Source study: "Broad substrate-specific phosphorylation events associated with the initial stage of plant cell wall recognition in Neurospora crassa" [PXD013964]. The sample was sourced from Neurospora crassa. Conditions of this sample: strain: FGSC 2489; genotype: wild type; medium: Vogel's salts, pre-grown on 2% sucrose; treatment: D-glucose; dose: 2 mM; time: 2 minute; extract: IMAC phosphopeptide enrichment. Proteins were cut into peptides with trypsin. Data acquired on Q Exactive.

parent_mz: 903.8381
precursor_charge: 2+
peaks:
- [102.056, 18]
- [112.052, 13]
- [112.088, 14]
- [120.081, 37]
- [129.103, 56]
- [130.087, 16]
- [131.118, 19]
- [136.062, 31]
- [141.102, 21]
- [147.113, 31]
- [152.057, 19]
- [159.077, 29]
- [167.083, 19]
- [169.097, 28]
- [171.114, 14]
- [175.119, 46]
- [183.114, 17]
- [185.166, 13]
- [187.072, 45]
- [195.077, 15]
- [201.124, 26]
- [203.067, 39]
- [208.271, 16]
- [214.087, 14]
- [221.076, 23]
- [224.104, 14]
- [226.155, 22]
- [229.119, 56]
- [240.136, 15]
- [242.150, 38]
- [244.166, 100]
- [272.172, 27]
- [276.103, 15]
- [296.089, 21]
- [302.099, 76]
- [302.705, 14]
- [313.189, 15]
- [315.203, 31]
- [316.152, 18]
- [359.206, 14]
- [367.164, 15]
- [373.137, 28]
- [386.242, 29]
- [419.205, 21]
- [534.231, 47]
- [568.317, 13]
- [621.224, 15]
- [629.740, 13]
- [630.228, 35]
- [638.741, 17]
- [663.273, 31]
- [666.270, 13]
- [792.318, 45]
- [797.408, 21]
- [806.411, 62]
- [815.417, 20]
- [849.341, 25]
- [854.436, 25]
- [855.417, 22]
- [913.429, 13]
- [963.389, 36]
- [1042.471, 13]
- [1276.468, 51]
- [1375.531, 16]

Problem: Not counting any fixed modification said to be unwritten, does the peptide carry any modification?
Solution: Yes, list oxidation on M6 and phosphorylation on S8.

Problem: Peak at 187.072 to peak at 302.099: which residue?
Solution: Difference 115.027, in line with aspartate (D) (residue mass 115.027).

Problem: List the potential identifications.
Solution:
1. DADAFM(+15.99)ES(+79.97)DDEVAAPK - 99%

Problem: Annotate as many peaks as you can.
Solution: 244.17 [y2]; 302.10 [b3]; 129.10 [y1-18]; 187.07 [b2]; 242.15 [int(VAA)]; 120.08 [imm. F]; 315.20 [y3]; 147.11 [y1]; 159.08 [a2]; 386.24 [y4]; 373.14 [b4]; 226.16 [y2-18]; 102.06 [imm. E]; 130.09 [y1-17]; 240.14 [int(AAP)]; 1042.47 [y10-98]; 913.43 [y9-98]

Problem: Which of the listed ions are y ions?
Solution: y1, y2, y3 and y4.

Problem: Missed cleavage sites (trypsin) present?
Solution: None present.

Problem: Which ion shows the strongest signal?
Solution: You are looking at y2 at m/z 244.166, which corresponds to the last 2 residues (PK), charge 1+.